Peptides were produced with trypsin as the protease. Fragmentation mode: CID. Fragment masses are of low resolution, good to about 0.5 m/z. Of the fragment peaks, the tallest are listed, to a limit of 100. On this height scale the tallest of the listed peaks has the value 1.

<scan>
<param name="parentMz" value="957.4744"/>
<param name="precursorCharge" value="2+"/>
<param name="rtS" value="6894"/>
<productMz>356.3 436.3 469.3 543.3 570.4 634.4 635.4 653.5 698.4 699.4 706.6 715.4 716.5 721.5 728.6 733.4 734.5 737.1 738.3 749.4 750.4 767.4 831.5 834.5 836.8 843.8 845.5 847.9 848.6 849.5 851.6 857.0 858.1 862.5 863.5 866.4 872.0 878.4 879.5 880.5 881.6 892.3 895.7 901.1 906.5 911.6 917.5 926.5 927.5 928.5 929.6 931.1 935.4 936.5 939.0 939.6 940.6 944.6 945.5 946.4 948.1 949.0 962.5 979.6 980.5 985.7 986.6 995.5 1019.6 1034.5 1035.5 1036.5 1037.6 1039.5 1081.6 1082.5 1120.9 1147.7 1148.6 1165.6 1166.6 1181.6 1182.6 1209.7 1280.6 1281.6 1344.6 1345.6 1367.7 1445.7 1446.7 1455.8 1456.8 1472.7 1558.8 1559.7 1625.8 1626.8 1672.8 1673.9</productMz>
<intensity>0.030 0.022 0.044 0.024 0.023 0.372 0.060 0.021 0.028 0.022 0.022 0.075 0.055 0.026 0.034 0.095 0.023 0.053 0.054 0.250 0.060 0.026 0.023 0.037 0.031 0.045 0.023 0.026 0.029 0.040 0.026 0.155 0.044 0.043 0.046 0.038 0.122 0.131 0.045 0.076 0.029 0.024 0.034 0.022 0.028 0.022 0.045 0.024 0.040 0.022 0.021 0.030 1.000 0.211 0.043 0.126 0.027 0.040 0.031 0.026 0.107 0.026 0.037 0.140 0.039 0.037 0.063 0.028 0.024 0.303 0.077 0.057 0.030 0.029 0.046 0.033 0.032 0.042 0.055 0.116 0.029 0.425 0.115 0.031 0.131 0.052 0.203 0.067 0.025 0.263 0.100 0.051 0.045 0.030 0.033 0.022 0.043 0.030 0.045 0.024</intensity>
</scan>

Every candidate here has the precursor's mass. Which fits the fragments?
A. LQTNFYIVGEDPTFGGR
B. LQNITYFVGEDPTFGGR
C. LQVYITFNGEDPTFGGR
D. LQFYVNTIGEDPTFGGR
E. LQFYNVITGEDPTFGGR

B

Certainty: firm
Identified fragments:
- y4, 436.3
- y6, 634.4
- y7, 749.4
- y8, 878.4
- y9, 935.4
- y10, 1034.5
- y11, 1181.6
- y12, 1344.6
- y13, 1445.7
- y14, 1558.8
- y15, 1672.8
- b3, 356.3
- b4, 469.3
- b5, 570.4
- b6, 733.4
- b7, 880.5
- b8, 979.6
- b10, 1165.6
- b11, 1280.6
- b14, 1625.8
- y9-H2O, 917.5
- b6-H2O, 715.4
- b7-H2O, 862.5
- b7-NH3, 863.5
- b8-NH3, 962.5
- b9-NH3, 1019.6
- b10-H2O, 1147.7
- b10-NH3, 1148.6
- precursor-H2O++, 948.1
- y6 M+1, 635.4
- b6 M+1, 734.5
- y7 M+1, 750.4
- y8 M+1, 879.5
- b7 M+1, 881.6
- y9 M+1, 936.5
- b8 M+1, 980.5
- y10 M+1, 1035.5
- b10 M+1, 1166.6
- y11 M+1, 1182.6
- b11 M+1, 1281.6
- y12 M+1, 1345.6
- y13 M+1, 1446.7
- y14 M+1, 1559.7
- b14 M+1, 1626.8
- y15 M+1, 1673.9